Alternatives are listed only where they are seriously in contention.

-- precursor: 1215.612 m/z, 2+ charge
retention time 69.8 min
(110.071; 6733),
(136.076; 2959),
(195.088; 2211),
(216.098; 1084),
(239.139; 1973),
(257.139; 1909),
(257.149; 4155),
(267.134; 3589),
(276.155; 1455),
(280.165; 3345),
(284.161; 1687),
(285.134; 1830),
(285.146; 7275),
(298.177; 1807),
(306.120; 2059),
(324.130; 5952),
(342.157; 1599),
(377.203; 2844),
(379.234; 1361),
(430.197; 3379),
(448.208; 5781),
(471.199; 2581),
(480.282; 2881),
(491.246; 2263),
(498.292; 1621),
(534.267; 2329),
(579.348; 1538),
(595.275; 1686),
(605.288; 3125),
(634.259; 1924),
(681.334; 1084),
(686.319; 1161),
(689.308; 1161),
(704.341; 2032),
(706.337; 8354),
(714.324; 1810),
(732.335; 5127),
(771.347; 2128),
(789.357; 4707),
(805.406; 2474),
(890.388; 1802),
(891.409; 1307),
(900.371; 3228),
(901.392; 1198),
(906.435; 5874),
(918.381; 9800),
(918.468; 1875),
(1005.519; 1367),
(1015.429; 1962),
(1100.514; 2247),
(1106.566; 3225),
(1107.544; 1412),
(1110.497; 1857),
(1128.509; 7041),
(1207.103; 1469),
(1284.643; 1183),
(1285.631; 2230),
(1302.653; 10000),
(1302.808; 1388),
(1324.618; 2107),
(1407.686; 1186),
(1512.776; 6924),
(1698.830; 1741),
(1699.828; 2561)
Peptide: (ac)-EIYFHGEPIPVTVTVTNNTEK
How sure: secure
Elemental formula: C110H168N26O36 | Monoisotopic mass: 2429.2115 Da | Protein match: S-arrestin (SAG, P10523) | Species: Homo sapiens | Precursor neutral mass: 2429.209 Da
Labelled peaks:
(110.071; 6733) imm(H),
(136.076; 2959) imm(Y),
(195.088; 2211) HG internal,
(216.098; 1084) TN internal,
(239.139; 1973) ?,
(257.139; 1909) FH-CO internal,
(257.149; 4155) a2,
(267.134; 3589) b2-H2O,
(276.155; 1455) y2,
(280.165; 3345) PVT-H2O internal,
(284.161; 1687) ?,
(285.134; 1830) FH internal,
(285.146; 7275) b2,
(298.177; 1807) PVT internal,
(306.120; 2059) HGE-H2O internal,
(324.130; 5952) HGE internal,
(342.157; 1599) FHG internal,
(377.203; 2844) y3,
(379.234; 1361) ?,
(430.197; 3379) b3-H2O,
(448.208; 5781) b3,
(471.199; 2581) FHGE internal,
(480.282; 2881) ?,
(491.246; 2263) y4,
(498.292; 1621) PVTVT internal,
(534.267; 2329) ?,
(579.348; 1538) ?,
(595.275; 1686) b4,
(605.288; 3125) y5,
(634.259; 1924) ?,
(681.334; 1084) ?,
(686.319; 1161) ?,
(689.308; 1161) y6-NH3,
(704.341; 2032) a5,
(706.337; 8354) y6,
(714.324; 1810) b5-H2O,
(732.335; 5127) b5,
(771.347; 2128) b6-H2O,
(789.357; 4707) b6,
(805.406; 2474) y7,
(890.388; 1802) ?,
(891.409; 1307) ?,
(900.371; 3228) ?,
(901.392; 1198) ?,
(906.435; 5874) ?,
(918.381; 9800) ?,
(918.468; 1875) ?,
(1005.519; 1367) y9,
(1015.429; 1962) ?,
(1100.514; 2247) ?,
(1106.566; 3225) y10,
(1107.544; 1412) ?,
(1110.497; 1857) ?,
(1128.509; 7041) ?,
(1207.103; 1469) precursor-NH3(2+),
(1284.643; 1183) ?,
(1285.631; 2230) ?,
(1302.653; 10000) ?,
(1302.808; 1388) ?,
(1324.618; 2107) ?,
(1407.686; 1186) b12-H2O,
(1512.776; 6924) ?,
(1698.830; 1741) ?,
(1699.828; 2561) ?

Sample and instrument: The sample analysed here came from Homo sapiens. Recorded for this sample: clinical group: histologically normal; time: adult; material: retina; extract: SDS-PAGE gel protein fractionation; method: gel fractionation, LTQ Orbitrap Elite; fraction: 14. Cleaved with trypsin. These are HCD spectra.